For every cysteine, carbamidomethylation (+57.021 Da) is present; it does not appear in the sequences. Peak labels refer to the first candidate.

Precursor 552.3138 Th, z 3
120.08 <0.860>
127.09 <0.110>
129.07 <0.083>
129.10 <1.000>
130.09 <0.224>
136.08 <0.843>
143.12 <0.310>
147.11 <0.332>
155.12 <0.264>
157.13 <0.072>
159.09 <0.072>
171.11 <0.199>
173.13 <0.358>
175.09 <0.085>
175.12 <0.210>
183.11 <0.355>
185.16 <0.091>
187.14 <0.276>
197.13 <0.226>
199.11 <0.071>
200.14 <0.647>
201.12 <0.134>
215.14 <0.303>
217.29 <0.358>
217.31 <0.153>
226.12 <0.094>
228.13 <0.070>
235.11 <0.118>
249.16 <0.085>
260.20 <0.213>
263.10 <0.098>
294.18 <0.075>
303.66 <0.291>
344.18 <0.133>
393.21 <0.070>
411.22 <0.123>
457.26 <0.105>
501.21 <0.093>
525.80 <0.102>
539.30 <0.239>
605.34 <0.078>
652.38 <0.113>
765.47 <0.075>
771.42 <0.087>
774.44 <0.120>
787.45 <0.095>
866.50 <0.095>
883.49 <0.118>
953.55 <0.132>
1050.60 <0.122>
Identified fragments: 175.12 [y1], 539.30 [y4], 652.38 [y5], 765.47 [y6], 953.55 [y8], 1050.60 [y9], 525.80 [y9++], 171.11 [b2], 143.12 [a2], 136.08 [imm. Y]
Best match: GLIYTGPSTILHNLR, 99%
PTMs: none
Molecular formula: C75H123N21O21
Matched intensity: 22%
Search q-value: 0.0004
Source protein: Cell division protein FtsA (ftsA, A0AAX1JZP4)
Residues: 156-170
Taxon: Streptococcus mutans
Neutral mass: 1653.920 Da
Order not fixed by the main ion series: G1-L2, I3-G6, S8-T9, H12-L14

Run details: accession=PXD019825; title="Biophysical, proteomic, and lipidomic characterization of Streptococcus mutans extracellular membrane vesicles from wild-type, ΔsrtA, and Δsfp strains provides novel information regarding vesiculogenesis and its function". The biological source of the sample is Streptococcus mutans serotype C. The sample: material: cytoplasmic membrane; medium: Terleckyj defined medium; genotype: wild type. Proteins were subjected to digestion with trypsin. These spectra were measured on Q Exactive HF.